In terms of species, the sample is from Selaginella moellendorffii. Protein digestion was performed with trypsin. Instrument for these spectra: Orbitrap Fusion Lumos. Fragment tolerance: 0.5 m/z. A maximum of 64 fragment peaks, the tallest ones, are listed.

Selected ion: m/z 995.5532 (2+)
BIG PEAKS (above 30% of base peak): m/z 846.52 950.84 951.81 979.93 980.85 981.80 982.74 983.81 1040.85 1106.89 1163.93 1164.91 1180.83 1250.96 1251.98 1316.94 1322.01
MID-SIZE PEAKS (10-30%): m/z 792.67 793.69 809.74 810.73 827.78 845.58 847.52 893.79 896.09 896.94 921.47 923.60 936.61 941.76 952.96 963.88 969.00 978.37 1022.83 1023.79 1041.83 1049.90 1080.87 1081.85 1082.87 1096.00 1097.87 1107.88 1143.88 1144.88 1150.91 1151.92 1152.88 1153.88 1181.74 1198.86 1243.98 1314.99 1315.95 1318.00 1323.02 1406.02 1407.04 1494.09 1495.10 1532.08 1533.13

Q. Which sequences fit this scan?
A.
- GNVLITAASGGVGTYAVQLAK - very strong

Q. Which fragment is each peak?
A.
- 792.67: y_7
- 809.74: b_9-H2O
- 810.73: b_9-NH3
- 827.78: b_9
- 893.79: y_8
- 941.76: b_11
- 950.84: y_9
- 951.81: y_9 iso1
- 1022.83: b_12-H2O
- 1040.85: b_12
- 1041.83: b_12 iso1
- 1049.90: y_10
- 1080.87: b_13-NH3
- 1097.87: b_13
- 1106.89: y_11
- 1107.88: y_11 iso1
- 1163.93: y_12
- 1164.91: y_12 iso1
- 1198.86: b_14
- 1250.96: y_13
- 1251.98: y_13 iso1
- 1322.01: y_14
- 1323.02: y_14 iso1
- 1494.09: y_16
- 1495.10: y_16 iso1
- 1532.08: b_17
- 1533.13: b_17 iso1